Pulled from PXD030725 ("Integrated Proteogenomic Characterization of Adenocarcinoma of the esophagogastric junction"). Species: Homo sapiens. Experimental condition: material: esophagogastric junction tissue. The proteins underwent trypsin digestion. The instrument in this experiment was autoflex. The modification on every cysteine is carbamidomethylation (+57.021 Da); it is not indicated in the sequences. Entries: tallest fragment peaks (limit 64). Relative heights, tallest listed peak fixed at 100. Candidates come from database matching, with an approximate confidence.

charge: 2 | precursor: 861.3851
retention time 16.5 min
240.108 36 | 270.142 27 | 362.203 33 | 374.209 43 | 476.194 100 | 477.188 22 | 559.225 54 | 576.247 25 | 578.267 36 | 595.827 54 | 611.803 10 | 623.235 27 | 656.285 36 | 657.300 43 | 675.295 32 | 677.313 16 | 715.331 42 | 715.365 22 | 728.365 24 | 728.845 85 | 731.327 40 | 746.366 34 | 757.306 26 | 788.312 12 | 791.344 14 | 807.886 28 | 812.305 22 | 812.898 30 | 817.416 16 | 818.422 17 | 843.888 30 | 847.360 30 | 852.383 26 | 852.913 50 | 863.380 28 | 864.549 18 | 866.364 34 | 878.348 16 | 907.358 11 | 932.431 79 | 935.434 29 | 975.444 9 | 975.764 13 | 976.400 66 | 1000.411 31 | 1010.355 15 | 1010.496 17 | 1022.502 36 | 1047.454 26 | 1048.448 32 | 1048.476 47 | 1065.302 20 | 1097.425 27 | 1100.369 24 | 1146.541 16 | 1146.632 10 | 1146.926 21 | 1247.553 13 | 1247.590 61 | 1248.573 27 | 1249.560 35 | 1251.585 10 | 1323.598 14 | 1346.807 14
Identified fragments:
ion	m/z
y3	362.203
y5	578.267
y7	746.366
y8	817.416
y9	932.431
y10	1047.454
y11	1146.541
y12	1247.590
b5	576.247
b9	976.400
y7-H2O	728.365
y14-H2O²⁺	728.845
b5-NH3	559.225
b6-H2O	657.300
precursor-H2O²⁺	852.383
y10 M+1	1048.448
Proposed sequence: SCQVTVDDAPASENTK
Estimated confidence: near certain, 99%
Mods: only the fixed ones; Molecular formula: C68H112N20O30S; Mass error: -1.0 ppm; Backbone bonds with an ion: 8 of 15; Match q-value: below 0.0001; From protein: Myosin light chain kinase, smooth muscle (MYLK, Q15746); Measured neutral mass: 1720.756 Da; Termini: one end was not made by the enzyme; Order taken from the database: S1-V4, P10-A11, S12-E13, N14-K16